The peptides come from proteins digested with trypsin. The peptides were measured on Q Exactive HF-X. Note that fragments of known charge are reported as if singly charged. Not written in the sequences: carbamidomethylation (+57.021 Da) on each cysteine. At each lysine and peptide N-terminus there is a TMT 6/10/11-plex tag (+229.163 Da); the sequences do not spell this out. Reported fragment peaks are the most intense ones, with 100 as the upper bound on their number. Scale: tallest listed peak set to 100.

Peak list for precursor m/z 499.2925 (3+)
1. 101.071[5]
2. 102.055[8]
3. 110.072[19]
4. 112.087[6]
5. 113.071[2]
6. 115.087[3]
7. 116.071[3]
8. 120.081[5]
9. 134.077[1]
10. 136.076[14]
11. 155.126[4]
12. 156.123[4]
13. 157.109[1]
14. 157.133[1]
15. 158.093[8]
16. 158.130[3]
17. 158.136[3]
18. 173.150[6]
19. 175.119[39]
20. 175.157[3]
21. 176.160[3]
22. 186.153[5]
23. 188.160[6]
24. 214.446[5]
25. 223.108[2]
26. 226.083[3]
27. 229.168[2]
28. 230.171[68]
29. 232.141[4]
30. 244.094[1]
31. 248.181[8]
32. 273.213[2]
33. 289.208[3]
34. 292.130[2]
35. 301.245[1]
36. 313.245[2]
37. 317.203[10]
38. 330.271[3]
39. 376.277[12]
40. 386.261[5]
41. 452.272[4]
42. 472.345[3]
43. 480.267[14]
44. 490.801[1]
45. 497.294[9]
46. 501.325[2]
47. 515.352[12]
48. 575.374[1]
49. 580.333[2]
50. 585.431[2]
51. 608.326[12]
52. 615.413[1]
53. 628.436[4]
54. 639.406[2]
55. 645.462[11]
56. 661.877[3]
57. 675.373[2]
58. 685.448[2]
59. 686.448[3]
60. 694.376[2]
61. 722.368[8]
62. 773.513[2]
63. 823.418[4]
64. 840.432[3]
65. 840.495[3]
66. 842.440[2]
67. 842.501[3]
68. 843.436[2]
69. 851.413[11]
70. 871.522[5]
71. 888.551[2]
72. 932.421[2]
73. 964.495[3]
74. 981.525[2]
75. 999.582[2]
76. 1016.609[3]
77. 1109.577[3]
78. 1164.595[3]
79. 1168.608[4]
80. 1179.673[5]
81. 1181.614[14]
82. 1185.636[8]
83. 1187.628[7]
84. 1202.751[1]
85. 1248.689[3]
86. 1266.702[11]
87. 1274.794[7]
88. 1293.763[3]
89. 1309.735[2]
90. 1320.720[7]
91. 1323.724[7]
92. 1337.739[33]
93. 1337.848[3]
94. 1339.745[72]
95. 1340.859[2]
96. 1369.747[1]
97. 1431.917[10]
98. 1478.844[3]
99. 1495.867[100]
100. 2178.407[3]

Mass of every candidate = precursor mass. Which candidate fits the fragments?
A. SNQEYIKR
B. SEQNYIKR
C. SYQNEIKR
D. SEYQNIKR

Selected: C, SYQNEIKR.

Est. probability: 99%
Peak assignments: 101.071 = immonium Q | 102.055 = immonium E | 112.087 = immonium R-NH3 | 136.076 = immonium Y | 157.109 = y1-H2O | 158.093 = y1-NH3 | 175.119 = y1 | 230.171 = whole tag | 289.208 = a1 | 317.203 = b1 | 452.272 = a2 | 480.267 = b2 | 515.352 = y2-NH3 | 580.333 = a3 | 608.326 = b3 | 628.436 = y3-NH3 | 645.462 = y3 | 694.376 = a4 | 722.368 = b4 | 823.418 = a5 | 851.413 = b5 | 871.522 = y5-NH3 | 888.551 = y5 | 964.495 = b6 | 999.582 = y6-NH3 | 1016.609 = y6 | 1179.673 = y7 | 1495.867 = precursor